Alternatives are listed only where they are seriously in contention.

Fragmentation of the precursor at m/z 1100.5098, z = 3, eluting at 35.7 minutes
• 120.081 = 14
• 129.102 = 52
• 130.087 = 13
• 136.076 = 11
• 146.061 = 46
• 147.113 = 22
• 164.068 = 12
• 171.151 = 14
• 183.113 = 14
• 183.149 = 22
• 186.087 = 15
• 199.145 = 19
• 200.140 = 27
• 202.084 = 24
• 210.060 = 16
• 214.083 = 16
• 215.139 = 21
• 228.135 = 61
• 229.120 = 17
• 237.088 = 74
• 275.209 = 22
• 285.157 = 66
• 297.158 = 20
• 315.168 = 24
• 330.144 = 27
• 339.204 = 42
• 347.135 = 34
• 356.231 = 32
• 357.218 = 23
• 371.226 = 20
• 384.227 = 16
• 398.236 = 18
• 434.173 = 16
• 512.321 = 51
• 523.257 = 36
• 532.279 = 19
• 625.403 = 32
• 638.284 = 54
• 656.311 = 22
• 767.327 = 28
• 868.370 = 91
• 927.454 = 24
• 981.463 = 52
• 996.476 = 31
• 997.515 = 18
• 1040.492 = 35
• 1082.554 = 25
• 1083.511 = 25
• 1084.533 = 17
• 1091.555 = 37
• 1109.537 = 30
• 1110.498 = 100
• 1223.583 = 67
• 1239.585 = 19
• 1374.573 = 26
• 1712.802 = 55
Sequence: KVQGVLGGGGGSSSGGSGSSSGDDVIELTEDNFDK
Probability correct: 0.90
Other candidates: -
Modifications: none
Molecular formula: C134H215N39O58
Theoretical neutral mass: 3298.5073 Da
Share of listed intensity explained: 48%
Protein: Protein disulfide-isomerase A6 homolog (CaBP1, Q9V438)
Peak annotations:
• 120.081 = 14 <imm(F)>
• 129.102 = 52 <y1-H2O>
• 130.087 = 13 <y1-NH3>
• 136.076 = 11 <unassigned>
• 146.061 = 46 <unassigned>
• 147.113 = 22 <y1>
• 164.068 = 12 <unassigned>
• 171.151 = 14 <unassigned>
• 183.113 = 14 <unassigned>
• 183.149 = 22 <unassigned>
• 186.087 = 15 <unassigned>
• 199.145 = 19 <unassigned>
• 200.140 = 27 <unassigned>
• 202.084 = 24 <internal GGS>
• 210.060 = 16 <unassigned>
• 214.083 = 16 <unassigned>
• 215.139 = 21 <unassigned>
• 228.135 = 61 <internal LGG>
• 229.120 = 17 <unassigned>
• 237.088 = 74 <unassigned>
• 275.209 = 22 <unassigned>
• 285.157 = 66 <internal VQG>
• 297.158 = 20 <unassigned>
• 315.168 = 24 <unassigned>
• 330.144 = 27 <unassigned>
• 339.204 = 42 <b3-NH3>
• 347.135 = 34 <unassigned>
• 356.231 = 32 <b3>
• 357.218 = 23 <unassigned>
• 371.226 = 20 <unassigned>
• 384.227 = 16 <internal VQGV>
• 398.236 = 18 <unassigned>
• 434.173 = 16 <unassigned>
• 512.321 = 51 <b5>
• 523.257 = 36 <y4>
• 532.279 = 19 <unassigned>
• 625.403 = 32 <b6>
• 638.284 = 54 <y5>
• 656.311 = 22 <unassigned>
• 767.327 = 28 <y6>
• 868.370 = 91 <y7>
• 927.454 = 24 <unassigned>
• 981.463 = 52 <y8>
• 996.476 = 31 <unassigned>
• 997.515 = 18 <unassigned>
• 1040.492 = 35 <unassigned>
• 1082.554 = 25 <unassigned>
• 1083.511 = 25 <unassigned>
• 1084.533 = 17 <unassigned>
• 1091.555 = 37 <unassigned>
• 1109.537 = 30 <unassigned>
• 1110.498 = 100 <y9>
• 1223.583 = 67 <y10>
• 1239.585 = 19 <unassigned>
• 1374.573 = 26 <unassigned>
• 1712.802 = 55 <unassigned>

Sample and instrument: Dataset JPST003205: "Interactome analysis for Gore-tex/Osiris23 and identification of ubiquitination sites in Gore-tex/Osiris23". Material from Drosophila melanogaster was analysed. Recorded for this sample: strain: Schneider 2 (S2) cells; material: cultured cells; medium: Sf-900II serum-free medium. Protein digestion was performed with trypsin.